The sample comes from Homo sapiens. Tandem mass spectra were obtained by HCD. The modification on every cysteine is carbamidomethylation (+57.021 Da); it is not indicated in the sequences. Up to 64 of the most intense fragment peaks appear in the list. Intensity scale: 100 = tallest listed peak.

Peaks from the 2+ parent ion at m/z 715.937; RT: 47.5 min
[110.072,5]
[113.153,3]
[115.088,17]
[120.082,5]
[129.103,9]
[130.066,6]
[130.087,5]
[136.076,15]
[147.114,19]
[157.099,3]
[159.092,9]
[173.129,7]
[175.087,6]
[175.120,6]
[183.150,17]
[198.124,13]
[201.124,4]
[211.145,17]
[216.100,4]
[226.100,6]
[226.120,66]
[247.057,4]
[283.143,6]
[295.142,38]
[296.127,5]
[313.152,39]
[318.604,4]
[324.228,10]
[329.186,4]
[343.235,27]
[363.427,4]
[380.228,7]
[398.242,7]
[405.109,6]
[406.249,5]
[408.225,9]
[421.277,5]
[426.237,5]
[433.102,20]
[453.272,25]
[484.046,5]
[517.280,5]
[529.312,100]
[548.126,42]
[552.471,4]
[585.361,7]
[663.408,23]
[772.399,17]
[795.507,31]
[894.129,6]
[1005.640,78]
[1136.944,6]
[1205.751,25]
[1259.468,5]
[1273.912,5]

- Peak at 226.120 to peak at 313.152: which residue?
  The two peaks differ by 87.032; this matches serine (S), residue mass 87.032.

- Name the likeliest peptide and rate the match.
  PQSLPLPILEPVK (prob. 99%)

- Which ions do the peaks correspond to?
  129.103 y1-H2O+; 130.087 y1-NH3+; 147.114 y1+; 173.129 SL-CO internal; 183.150 LP-CO internal; 198.124 a2+; 201.124 SL internal; 211.145 LP internal; 216.100 QS internal; 226.120 b2+; 295.142 b3-H2O+; 296.127 b3-NH3+; 313.152 b3+; 324.228 LPL internal; 329.186 QSL internal; 343.235 y3+; 398.242 a4+; 408.225 b4-H2O+; 426.237 b4+; 453.272 PILE internal; 585.361 y5+; 663.408 PLPILE internal; 795.507 y7+; 1005.640 y9+; 1205.751 y11+

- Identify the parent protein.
  TIR domain-containing adapter molecule 1 (TICAM1, Q8IUC6), residues 311 to 323.

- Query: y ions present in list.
  y1, y3, y5, y7, y9 and y11.

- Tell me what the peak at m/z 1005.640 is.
  The ion y9+ gives the peak at m/z 1005.640; it corresponds to the last 9 residues (PLPILEPVK), charge 1+.

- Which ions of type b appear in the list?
  b2, b3 and b4.